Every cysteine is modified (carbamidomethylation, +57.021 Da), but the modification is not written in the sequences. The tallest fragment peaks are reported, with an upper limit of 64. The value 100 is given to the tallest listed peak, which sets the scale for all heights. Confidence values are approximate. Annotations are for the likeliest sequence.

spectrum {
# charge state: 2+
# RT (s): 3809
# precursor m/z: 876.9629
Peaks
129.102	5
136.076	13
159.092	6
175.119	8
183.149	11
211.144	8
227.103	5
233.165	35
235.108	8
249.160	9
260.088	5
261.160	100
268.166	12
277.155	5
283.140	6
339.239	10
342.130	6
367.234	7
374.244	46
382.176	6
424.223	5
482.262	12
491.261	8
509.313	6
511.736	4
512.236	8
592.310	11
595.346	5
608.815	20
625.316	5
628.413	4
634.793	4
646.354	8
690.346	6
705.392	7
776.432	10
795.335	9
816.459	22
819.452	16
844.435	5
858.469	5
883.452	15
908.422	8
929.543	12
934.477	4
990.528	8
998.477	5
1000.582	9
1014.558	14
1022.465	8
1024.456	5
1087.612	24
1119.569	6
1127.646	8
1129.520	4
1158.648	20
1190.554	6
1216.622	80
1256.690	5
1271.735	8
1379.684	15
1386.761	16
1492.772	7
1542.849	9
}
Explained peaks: 261.160 b2 | 1216.622 y11 | 374.244 b3 | 233.165 a2 | 608.815 y11++ | 1379.684 y12 | 136.076 immonium Y | 592.310 y5 | 776.432 y7 | 249.160 internal LY-CO | 990.528 y9 | 512.236 internal PEDVA | 491.261 y4 | 1492.772 y13 | 705.392 y6 | 342.130 internal PED | 1119.569 y10 | 159.092 immonium W | 690.346 y12++ | 858.469 y8-NH3 | 424.223 internal FLY | 227.103 internal PE | 129.102 y1-H2O | 277.155 internal LY | 625.316 internal PEDVAL
Top candidate: IFLYPEDVALTWASK (almost certain)
Mods: none
Formula: C85H125N17O23
Error: -1.2 ppm
Matched intensity: 55%
Taxon: Cupriavidus necator
Stretches of unproven order: I1-F2, D7-V8, W12-K15
Likely interfering peptide: YAFLELGVDDGIIVAR, charge 2, m/z 875.97; its peaks: 175.119 y1 | 235.108 b2 | 382.176 b3 | 628.413 y6 | 1014.558 y10 | 1127.646 y11 | 1256.690 y12

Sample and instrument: The sample was taken from Cupriavidus necator H16. Conditions of this sample: strain: H16 (DSM 428); genome: GCA_000009285.2; material: whole cells; setting: chemostat steady state; medium: minimal medium, ammonium limitation (fructose carbon source); dilution rate: 0.25 per hour. Proteolysis: trypsin. Tandem mass spectra were obtained on Q Exactive HF by means of HCD fragmentation.